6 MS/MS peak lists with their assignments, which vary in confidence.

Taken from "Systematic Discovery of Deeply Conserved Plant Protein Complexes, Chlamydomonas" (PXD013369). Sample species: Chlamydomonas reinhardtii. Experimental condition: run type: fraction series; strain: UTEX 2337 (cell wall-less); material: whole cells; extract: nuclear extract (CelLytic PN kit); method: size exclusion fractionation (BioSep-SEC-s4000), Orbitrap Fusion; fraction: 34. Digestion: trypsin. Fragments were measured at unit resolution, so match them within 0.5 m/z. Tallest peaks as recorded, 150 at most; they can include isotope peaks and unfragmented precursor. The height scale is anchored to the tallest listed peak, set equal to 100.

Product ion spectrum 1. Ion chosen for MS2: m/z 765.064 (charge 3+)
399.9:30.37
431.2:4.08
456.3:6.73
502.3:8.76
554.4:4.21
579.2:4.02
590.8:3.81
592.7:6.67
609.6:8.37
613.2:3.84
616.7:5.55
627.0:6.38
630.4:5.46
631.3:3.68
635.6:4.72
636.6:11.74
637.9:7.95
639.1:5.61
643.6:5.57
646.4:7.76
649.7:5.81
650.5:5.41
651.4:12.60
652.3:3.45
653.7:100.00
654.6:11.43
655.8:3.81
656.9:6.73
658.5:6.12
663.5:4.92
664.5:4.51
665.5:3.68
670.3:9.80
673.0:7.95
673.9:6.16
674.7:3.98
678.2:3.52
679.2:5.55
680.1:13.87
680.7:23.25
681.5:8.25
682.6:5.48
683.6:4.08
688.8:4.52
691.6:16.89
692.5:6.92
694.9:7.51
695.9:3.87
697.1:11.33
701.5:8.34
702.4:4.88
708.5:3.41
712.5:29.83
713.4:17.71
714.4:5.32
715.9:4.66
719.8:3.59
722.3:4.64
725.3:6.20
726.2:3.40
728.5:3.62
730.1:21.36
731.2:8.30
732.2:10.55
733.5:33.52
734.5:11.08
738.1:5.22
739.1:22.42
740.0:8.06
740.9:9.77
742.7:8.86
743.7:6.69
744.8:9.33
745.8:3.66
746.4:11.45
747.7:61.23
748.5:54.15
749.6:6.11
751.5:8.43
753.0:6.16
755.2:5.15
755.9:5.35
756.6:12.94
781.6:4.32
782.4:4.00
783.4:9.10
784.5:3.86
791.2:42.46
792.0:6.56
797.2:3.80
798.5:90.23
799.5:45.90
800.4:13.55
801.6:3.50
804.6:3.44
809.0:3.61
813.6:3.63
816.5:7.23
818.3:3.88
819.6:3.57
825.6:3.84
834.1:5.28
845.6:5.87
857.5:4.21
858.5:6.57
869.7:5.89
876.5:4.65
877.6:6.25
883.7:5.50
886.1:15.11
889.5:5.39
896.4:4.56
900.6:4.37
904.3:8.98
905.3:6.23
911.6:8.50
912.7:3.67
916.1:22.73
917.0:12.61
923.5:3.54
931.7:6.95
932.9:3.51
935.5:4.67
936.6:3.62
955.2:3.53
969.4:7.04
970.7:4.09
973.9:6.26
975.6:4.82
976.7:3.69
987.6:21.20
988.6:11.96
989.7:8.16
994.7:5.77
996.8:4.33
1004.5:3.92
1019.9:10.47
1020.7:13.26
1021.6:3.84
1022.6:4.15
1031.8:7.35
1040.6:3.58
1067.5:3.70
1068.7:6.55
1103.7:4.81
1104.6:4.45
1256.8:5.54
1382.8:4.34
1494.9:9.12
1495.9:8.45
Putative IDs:
- DKQIAGVSTSPPAELPAQAQAGR isolated at M+1	95%
Chemical formula: C97H162N30O34; Bonds covered: 11 of 22
Explained peaks: 399.9: y8 2+, 431.2: y4, 502.3: y5, 630.4: y6, 653.7: y13 2+, 691.6: b14 2+, 697.1: y14 2+, 701.5: y7, 702.4: y7 iso1, 712.5: b7, 713.4: b7 iso1, 747.7: y15 2+, 791.2: y16 2+, 798.5: y8, 900.6: b9, 911.6: y9, 912.7: y9 iso1, 987.6: b10, 988.6: b10 iso1, 1040.6: y10, 1494.9: b15, 1495.9: b15 iso1

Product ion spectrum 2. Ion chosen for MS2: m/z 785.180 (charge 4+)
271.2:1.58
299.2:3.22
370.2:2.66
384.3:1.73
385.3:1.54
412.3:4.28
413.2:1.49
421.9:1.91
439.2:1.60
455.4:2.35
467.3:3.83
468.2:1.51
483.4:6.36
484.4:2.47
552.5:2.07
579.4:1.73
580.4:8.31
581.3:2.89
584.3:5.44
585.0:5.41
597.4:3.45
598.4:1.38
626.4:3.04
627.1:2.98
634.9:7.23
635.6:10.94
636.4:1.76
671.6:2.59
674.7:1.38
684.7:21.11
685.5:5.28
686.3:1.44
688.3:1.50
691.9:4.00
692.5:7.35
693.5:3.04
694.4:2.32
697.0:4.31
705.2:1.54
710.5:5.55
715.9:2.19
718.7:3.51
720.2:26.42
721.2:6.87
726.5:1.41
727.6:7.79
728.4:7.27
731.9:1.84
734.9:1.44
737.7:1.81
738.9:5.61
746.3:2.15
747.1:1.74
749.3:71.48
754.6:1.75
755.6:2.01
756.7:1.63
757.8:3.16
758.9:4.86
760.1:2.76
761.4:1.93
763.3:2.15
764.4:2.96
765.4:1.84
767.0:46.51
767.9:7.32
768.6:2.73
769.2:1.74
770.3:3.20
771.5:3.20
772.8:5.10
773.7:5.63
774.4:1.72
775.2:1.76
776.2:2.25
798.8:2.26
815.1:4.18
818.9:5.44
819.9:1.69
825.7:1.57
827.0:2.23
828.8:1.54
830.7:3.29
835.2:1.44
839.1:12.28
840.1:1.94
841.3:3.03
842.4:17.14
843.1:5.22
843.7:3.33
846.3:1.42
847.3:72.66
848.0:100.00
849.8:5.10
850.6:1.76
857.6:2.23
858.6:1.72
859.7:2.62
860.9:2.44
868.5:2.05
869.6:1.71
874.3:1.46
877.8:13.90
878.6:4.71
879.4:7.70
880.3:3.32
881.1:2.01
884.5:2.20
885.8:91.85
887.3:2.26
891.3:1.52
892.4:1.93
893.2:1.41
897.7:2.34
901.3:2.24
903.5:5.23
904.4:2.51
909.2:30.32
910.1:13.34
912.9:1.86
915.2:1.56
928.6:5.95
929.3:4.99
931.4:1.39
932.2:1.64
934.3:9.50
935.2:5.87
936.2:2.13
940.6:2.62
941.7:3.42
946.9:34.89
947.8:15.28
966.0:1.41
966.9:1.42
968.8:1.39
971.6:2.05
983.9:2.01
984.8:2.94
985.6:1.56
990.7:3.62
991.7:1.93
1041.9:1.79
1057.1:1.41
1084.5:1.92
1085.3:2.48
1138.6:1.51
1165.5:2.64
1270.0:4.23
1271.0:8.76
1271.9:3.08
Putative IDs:
- GGAIIANPNC(+57.02)STIIALMAVTPLDRVANVKR isolated at M+2	70%
- GGAIIANPNC(+57.02)STIIALMAVTPLDRVAN(+0.98)VKR isolated at M+1	15%
Explained peaks, assuming the first: 299.2: b4, 412.3: b5, 413.2: b5 iso1, 483.4: b6, 484.4: b6 iso1, 580.4: b7-NH3, 581.3: b7-NH3 iso1, 597.4: b7, 598.4: b7 iso1, 684.7: y12 2+, 720.2: y13 2+, 842.4: y7 or y15 2+, 847.3: y23 3+, 877.8: y16 2+, 909.2: y25 3+, 934.3: y17 2+ or b19 2+, 946.9: y26 3+

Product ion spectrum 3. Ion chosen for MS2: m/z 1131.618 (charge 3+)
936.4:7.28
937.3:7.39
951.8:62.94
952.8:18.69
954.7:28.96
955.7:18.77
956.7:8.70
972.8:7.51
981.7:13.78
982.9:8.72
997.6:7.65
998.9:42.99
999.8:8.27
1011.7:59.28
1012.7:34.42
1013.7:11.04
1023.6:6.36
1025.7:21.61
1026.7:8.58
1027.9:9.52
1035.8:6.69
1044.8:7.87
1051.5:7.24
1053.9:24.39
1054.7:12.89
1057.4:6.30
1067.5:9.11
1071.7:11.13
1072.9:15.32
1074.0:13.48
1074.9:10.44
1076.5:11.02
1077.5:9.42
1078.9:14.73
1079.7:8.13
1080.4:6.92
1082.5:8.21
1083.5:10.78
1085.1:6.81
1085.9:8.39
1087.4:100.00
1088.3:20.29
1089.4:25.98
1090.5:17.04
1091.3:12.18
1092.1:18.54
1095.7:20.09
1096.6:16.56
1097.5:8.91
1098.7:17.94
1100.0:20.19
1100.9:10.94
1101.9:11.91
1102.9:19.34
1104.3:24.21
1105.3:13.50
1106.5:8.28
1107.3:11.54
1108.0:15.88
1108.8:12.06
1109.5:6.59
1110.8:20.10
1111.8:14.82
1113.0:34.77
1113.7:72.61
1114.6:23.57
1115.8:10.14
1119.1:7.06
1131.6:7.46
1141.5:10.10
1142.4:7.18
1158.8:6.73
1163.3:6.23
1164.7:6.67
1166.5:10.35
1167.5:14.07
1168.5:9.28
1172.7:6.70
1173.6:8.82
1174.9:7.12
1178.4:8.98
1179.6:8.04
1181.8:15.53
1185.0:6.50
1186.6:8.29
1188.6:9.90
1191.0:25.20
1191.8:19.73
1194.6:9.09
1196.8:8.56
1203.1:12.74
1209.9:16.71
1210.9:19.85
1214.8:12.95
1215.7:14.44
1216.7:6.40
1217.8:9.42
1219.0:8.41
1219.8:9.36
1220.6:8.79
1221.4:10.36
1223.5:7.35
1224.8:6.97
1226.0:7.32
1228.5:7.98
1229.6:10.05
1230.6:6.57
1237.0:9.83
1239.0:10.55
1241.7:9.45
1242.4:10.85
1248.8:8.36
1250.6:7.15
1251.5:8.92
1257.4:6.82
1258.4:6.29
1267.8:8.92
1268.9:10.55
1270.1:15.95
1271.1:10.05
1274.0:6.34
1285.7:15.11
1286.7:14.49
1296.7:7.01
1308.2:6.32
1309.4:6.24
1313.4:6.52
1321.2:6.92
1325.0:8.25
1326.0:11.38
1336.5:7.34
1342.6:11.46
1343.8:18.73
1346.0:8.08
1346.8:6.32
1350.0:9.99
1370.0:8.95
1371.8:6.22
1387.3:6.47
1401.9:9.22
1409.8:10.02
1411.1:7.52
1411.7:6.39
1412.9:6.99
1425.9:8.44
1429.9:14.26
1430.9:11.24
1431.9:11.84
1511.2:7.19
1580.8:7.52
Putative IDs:
- GSVAAAATSSLAGAVAGSPSN(+0.98)LDLLVVGPGVLGSVLGR isolated at M+1	45%
- GSVAAAATSSLAGAVAGSPSNLDLLVVGPGVLGSVLGR isolated at M+2	20%
Explained peaks, assuming the first: 954.7: y10, 955.7: y10 iso1, 1011.7: y11, 1012.7: y11 iso1, 1025.7: y21 2+, 1110.8: y12, 1111.8: y12 iso1, 1174.9: y25 2+, 1209.9: y13, 1214.8: b15, 1219.8: b28 2+, 1239.0: y27 2+, 1285.7: b16, 1286.7: b16 iso1, 1429.9: b18, 1430.9: b18 iso1

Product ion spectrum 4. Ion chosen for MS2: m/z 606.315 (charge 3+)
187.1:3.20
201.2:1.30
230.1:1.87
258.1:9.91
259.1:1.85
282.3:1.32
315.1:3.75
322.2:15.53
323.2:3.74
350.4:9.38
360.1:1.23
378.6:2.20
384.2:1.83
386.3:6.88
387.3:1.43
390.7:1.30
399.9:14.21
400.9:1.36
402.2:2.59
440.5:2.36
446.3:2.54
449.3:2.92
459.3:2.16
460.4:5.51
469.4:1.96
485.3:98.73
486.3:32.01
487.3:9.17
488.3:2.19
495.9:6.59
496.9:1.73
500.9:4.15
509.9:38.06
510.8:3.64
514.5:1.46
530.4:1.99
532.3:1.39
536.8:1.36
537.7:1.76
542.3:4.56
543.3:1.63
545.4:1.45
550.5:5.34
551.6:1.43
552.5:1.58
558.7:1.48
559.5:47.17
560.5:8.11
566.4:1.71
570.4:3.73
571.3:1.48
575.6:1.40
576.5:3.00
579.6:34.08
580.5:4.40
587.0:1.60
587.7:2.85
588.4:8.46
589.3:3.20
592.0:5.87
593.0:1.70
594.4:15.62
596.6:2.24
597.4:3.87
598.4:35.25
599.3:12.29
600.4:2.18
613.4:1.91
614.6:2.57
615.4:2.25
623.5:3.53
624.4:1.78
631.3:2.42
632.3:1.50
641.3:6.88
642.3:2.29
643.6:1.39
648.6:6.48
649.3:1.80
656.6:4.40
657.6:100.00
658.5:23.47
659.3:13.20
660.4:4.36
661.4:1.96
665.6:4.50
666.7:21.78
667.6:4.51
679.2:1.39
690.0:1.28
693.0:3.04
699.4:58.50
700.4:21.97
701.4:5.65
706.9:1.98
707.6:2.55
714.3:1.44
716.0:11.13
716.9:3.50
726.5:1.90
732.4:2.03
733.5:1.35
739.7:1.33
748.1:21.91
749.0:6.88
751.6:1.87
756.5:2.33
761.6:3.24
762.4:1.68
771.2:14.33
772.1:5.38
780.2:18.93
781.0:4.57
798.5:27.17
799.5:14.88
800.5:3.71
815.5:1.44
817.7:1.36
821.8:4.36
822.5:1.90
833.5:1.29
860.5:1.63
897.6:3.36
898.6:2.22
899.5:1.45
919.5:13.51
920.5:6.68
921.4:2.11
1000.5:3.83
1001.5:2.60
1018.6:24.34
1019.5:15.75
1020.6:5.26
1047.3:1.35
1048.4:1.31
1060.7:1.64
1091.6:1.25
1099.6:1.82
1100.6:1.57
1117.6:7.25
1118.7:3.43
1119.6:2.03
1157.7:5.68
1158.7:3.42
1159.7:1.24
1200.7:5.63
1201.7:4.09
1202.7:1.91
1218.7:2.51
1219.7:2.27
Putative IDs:
- AWGATTAPYVVTLYFR isolated at M+1	99%
Chemical formula: C88H126N20O22; Bonds covered: 13 of 15
Explained peaks: 258.1: b2, 315.1: b3, 322.2: y2, 350.4: y5 2+, 386.3: b4, 387.3: b4 iso1, 399.9: y6 2+, 485.3: y3, 486.3: y3 iso1, 509.9: b10 2+, 559.5: b11 2+, 579.6: y9 2+, 588.4: b6, 589.3: b6 iso1, 598.4: y4, 599.3: y4 iso1, 641.3: b7-H2O, 642.3: b7-H2O iso1, 657.6: b13-H2O 2+, 665.6: y11 2+, 666.7: b13 2+, 699.4: y5, 700.4: y5 iso1, 716.0: y12 2+, 748.1: b14 2+, 756.5: b8, 771.2: y14-H2O 2+, 780.2: y14 2+, 798.5: y6, 799.5: y6 iso1, 897.6: y7, 898.6: y7 iso1, 919.5: b9, 920.5: b9 iso1, 1000.5: b10-H2O, 1001.5: b10-H2O iso1, 1018.6: b10, 1019.5: b10 iso1, 1117.6: b11, 1118.7: b11 iso1, 1157.7: y9, 1158.7: y9 iso1, 1218.7: b12, 1219.7: b12 iso1

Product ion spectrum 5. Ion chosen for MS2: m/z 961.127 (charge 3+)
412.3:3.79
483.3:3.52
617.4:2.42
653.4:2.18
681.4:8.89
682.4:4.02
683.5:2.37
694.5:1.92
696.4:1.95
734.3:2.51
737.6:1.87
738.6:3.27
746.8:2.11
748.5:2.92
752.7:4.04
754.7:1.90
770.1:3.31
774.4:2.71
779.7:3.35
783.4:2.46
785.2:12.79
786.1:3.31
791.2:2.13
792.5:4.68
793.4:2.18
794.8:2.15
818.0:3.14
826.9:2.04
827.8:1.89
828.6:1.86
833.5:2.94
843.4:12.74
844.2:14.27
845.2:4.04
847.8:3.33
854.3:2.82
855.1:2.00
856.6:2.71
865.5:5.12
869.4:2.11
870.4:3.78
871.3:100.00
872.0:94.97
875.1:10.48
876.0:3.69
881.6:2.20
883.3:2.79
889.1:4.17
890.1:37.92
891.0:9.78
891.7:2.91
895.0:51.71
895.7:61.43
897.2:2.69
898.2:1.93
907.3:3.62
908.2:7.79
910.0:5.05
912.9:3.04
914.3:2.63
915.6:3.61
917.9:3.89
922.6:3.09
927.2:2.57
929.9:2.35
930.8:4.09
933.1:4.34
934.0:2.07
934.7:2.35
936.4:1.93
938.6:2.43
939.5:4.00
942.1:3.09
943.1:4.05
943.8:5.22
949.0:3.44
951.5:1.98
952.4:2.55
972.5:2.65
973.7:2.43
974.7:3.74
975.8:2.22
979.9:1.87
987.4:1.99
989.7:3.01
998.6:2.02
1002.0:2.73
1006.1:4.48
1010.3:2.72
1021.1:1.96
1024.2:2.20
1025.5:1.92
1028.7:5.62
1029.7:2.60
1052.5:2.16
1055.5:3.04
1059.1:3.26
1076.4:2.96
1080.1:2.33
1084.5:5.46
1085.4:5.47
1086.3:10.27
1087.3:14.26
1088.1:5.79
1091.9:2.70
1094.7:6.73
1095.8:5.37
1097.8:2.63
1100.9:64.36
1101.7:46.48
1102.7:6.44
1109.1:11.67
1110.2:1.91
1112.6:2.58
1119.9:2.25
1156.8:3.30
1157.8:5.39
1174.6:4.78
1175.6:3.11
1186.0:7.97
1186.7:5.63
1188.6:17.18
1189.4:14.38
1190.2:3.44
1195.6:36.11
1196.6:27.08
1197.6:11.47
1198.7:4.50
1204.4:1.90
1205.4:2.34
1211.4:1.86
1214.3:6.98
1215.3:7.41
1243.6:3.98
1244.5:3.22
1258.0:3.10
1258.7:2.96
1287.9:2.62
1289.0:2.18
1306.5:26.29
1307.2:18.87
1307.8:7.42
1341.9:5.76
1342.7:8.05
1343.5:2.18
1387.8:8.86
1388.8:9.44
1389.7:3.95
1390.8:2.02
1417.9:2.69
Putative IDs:
- VVAPSGGLPGVADAEMSDAGAASSSAAAAAHGK isolated at M+1	85%
Chemical formula: C119H194N36O45S; Bonds covered: 8 of 32
Explained peaks: 412.3: y4, 681.4: b8, 682.4: b8 iso1, 783.4: y9, 870.4: y10, 871.3: y30 3+, 872.0: y20-H2O 2+, 895.0: y31 3+, 934.7: b11, 1100.9: y25 2+, 1306.5: y30 2+, 1342.7: y16

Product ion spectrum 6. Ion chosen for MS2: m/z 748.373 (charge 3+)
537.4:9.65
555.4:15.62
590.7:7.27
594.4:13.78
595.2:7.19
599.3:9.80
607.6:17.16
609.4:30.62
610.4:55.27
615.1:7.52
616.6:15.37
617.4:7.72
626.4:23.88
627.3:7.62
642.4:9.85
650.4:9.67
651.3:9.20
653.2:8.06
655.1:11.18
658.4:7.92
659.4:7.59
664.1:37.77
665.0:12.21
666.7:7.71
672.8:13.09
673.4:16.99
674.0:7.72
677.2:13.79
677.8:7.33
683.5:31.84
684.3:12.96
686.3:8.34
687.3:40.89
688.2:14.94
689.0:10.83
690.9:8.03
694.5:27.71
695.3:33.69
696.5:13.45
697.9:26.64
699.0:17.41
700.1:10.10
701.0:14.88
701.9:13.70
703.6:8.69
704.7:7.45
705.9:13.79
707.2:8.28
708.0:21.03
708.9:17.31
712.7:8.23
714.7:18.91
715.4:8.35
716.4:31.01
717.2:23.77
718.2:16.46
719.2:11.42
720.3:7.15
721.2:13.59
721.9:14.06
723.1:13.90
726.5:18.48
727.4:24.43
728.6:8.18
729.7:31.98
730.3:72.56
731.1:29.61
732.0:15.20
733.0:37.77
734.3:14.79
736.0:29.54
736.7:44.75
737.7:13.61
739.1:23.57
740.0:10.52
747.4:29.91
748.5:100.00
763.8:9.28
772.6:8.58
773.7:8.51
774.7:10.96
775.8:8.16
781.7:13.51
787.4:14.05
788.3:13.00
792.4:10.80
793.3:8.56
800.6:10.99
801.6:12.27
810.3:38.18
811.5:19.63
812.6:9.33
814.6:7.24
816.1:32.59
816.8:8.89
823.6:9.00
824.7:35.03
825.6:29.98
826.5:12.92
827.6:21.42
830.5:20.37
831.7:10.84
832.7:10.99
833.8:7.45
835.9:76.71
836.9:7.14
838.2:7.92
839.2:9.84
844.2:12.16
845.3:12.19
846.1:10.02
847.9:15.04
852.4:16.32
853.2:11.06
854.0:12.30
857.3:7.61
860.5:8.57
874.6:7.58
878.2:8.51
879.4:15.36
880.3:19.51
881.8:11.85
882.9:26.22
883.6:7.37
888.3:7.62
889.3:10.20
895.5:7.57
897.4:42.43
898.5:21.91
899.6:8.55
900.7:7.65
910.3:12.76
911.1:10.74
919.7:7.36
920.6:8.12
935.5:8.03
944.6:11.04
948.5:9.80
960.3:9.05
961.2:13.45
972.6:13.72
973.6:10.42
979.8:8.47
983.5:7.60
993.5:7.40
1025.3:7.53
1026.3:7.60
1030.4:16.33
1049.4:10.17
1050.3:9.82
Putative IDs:
- ERIDLVVFGDSLSDTGNTFR isolated at M+2	99%
Chemical formula: C97H153N27O34; Bonds covered: 6 of 19
Explained peaks: 537.4: y4, 594.4: y5, 595.2: y5 iso1, 695.3: y6, 716.4: b13 2+, 810.3: y7, 824.7: b15 2+, 897.4: y8, 898.5: y8 iso1, 972.6: b8, 973.6: b8 iso1